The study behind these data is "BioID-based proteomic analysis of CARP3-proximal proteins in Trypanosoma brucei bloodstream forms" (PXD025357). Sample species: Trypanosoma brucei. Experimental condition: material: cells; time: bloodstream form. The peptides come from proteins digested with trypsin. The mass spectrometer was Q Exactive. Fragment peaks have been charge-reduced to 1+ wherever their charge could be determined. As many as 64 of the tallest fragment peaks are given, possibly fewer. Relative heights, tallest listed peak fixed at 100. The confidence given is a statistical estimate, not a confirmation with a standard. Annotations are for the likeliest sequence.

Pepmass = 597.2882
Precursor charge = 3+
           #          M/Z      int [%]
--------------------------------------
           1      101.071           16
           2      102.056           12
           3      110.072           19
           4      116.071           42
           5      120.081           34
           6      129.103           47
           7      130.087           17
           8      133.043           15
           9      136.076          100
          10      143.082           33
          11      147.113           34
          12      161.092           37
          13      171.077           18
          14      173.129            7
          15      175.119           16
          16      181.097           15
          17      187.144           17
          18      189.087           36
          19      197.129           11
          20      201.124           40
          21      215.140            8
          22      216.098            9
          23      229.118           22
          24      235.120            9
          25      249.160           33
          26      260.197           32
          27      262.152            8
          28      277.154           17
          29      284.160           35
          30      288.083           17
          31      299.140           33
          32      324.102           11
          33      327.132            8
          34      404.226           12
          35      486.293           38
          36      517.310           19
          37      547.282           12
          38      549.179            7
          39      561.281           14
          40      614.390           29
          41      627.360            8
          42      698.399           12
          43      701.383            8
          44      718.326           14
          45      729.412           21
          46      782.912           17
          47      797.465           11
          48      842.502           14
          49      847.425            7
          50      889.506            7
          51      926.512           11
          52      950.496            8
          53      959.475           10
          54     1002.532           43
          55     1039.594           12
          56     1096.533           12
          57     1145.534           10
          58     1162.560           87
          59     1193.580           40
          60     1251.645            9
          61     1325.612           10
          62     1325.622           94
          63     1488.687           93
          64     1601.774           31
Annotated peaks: 147.113 = y1, 260.197 = y2, 486.293 = y4, 614.390 = y5, 729.412 = y6, 842.502 = y7, 1002.532 = y8, 1162.560 = y9, 1325.622 = y10, 1488.687 = y11, 1601.774 = y12, 189.087 = b2, 129.103 = y1-H2O, 130.087 = y1-NH3, 1145.534 = y9-NH3, 171.077 = b2-H2O, 284.160 = b3-H2O, 161.092 = a2, 187.144 = int. TL-CO, 197.129 = int. TL-H2O, 201.124 = int. LD-CO, 215.140 = int. TL, 229.118 = int. LD, 249.160 = int. LY-CO, 277.154 = int. LY, 299.140 = int. YY-CO, 324.102 = int. YC[Carbamidomethyl], 327.132 = int. YY, 549.179 = int. C[Carbamidomethyl]C[Carbamidomethyl]LD, 102.056 = imm(E), 133.043 = imm(C(cam)), 136.076 = imm(Y)
Proposed sequence: STLYYC[Carbamidomethyl]C[Carbamidomethyl]LDKPELK
How sure: firm
Chemical formula: C79H124N18O25S2
Mass error: +0.1 ppm
Matched intensity: 69%
Protein match: Prolyl endopeptidase (Tb10.6k15.2520, Q38AG2)
Protein positions: 356-369
Protein's organism: Trypanosoma brucei
Stretches of unproven order: S1-T2, P11-E12